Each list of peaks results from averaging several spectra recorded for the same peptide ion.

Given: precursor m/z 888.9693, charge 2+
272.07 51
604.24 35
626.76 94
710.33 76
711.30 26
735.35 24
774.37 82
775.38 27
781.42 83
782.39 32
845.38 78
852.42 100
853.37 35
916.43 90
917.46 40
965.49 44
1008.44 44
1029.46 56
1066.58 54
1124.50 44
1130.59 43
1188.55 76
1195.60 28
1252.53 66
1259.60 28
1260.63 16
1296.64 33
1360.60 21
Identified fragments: 604.24 = y5 | 774.37 = y7 | 845.38 = y8 | 916.43 = y9 | 1029.46 = y10 | 1130.59 = y11 | 1259.60 = y12 | 1360.60 = y13 | 775.38 = y7+i | 917.46 = y9+i | 1260.63 = y12+i
Proposed peptide: VVFATETLAAGINM[+15.9949]PAR (99%)
PTMs: oxidation on M14 | Chemical formula: C78H129N21O24S | Share of listed intensity explained: 36% | Backbone bonds with an ion: 8 of 16

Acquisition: Sampled organism(s): Zea mays. The technique used to fragment the peptides was HCD. Fragments were measured at unit resolution, so match them within 0.5 m/z.